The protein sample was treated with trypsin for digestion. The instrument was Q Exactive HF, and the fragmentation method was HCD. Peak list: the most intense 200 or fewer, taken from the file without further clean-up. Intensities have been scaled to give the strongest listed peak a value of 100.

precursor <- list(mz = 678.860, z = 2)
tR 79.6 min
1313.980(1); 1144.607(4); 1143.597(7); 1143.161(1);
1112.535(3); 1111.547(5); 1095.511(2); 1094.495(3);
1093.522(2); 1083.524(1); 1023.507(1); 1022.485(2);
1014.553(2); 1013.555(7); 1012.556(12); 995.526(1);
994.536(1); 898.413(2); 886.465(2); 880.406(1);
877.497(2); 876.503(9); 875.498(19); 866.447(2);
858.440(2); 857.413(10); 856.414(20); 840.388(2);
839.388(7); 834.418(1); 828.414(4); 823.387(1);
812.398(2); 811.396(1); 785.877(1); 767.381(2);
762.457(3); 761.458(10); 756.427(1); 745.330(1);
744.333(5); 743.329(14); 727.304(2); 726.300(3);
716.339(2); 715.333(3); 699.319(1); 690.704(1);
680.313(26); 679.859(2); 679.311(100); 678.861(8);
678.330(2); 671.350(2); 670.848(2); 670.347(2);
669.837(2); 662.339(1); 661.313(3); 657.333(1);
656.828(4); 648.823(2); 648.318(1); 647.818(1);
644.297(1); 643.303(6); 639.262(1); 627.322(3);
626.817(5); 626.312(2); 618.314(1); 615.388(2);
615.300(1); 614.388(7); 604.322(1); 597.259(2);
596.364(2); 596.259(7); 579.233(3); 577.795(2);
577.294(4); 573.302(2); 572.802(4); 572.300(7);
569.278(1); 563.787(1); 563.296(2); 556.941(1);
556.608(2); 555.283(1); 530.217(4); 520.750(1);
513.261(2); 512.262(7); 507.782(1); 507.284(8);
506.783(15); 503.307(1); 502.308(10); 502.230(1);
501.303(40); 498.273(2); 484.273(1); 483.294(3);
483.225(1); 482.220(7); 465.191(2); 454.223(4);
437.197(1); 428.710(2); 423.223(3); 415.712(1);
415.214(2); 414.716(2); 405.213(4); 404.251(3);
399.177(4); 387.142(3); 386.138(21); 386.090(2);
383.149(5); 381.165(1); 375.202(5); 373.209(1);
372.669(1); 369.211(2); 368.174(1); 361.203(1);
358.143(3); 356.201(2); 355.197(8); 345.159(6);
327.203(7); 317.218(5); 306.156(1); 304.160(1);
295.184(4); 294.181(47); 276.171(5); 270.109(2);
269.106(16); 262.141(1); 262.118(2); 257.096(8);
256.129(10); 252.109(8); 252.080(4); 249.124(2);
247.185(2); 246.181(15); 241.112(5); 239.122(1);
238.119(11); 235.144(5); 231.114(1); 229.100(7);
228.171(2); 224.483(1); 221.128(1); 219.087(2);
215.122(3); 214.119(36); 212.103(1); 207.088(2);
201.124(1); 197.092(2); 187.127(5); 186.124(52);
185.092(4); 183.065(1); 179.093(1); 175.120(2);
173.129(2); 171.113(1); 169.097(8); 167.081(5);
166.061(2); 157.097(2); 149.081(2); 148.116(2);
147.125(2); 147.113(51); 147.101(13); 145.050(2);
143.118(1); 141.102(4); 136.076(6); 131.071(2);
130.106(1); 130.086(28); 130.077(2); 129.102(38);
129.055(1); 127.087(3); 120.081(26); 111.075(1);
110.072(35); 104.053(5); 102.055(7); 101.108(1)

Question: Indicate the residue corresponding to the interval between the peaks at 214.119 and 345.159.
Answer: The difference is 131.040, which corresponds to methionine (M), residue mass 131.040.

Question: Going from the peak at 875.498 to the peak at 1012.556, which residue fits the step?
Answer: They sit 137.058 apart, and that matches histidine (H) (residue mass 137.059).

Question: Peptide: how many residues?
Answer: Number of residues: 12.

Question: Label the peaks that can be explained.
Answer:
- 147.11: y(1)
- 246.18: y(2)
- 317.22: y(3)
- 404.25: y(4)
- 501.30: y(5)
- 614.39: y(6)
- 761.46: y(7)
- 875.50: y(8)
- 1012.56: y(9)
- 506.78: y(9) 2+
- 1143.60: y(10)
- 572.30: y(10) 2+
- 214.12: b(2)
- 345.16: b(3)
- 482.22: b(4)
- 596.26: b(5)
- 743.33: b(6)
- 856.41: b(7)
- 428.71: b(7) 2+
- 520.75: b(9) 2+
- 129.10: y(1)-H2O
- 130.09: y(1)-NH3
- 228.17: y(2)-H2O
- 483.29: y(5)-H2O
- 484.27: y(5)-NH3
- 995.53: y(9)-NH3
- 498.27: y(9)-NH3 2+
- 563.30: y(10)-H2O 2+
- 563.79: y(10)-NH3 2+
- 197.09: b(2)-NH3
- 465.19: b(4)-NH3
- 579.23: b(5)-NH3
- 726.30: b(6)-NH3
- 839.39: b(7)-NH3
- 1022.49: b(9)-H2O
- 1093.52: b(10)-H2O
- 186.12: a(2)
- 454.22: a(4)
- 715.33: a(6)
- 828.41: a(7)
- 670.35: precursor-NH3 2+
- 678.86: precursor 2+
- 143.12: int. AV-CO
- 157.10: int. PS-CO
- 167.08: int. PS-H2O
- 171.11: int. AV
- 185.09: int. PS
- 231.11: int. VM
- 238.12: int. PSA-H2O
- 241.11: int. MH-CO
- 252.11: int. HN
- 256.13: int. PSA
- 262.12: int. NF
- 269.11: int. MH
- 355.20: int. PSAV
- 368.17: int. VMH
- 369.21: int. LPSA
- 375.20: int. NFL
- 383.15: int. MHN
- 399.18: int. HNF
- 512.26: int. HNFL
- 530.22: int. MHNF
- 101.11: imm. K
- 104.05: imm. M
- 110.07: imm. H
- 120.08: imm. F
- 111.08: imm. H 13C
- 130.11: y(1)-H2O 13C
- 148.12: y(1) 13C
- 187.13: a(2) 13C
- 215.12: b(2) 13C
- 239.12: int. PSA-H2O 13C
- 247.19: y(2) 13C
- 270.11: int. MH 13C
- 356.20: int. PSAV 13C
- 483.23: b(4) 13C
- 502.31: y(5) 13C
- 503.31: y(5) 13C2
- 507.28: y(9) 2+ 13C
- 507.78: y(9) 2+ 13C2
- 513.26: int. HNFL 13C
- 572.80: y(10) 2+ 13C
- 573.30: y(10) 2+ 13C2
- 597.26: b(5) 13C
- 615.39: y(6) 13C
- 670.85: precursor-NH3 2+ 13C
- 671.35: precursor-NH3 2+ 13C2
- 716.34: a(6) 13C
- 727.30: b(6)-NH3 13C
- 744.33: b(6) 13C
- 745.33: b(6) 13C2
- 762.46: y(7) 13C
- 840.39: b(7)-NH3 13C
- 857.41: b(7) 13C
- 876.50: y(8) 13C
- 1013.56: y(9) 13C
- 1014.55: y(9) 13C2
- 1144.61: y(10) 13C

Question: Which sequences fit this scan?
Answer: NVMHNFLPSAVK
How sure: high, 99%
Alternative assignments: none

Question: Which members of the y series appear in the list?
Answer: y1, y2, y3, y4, y5, y6, y7, y8, y9 and y10.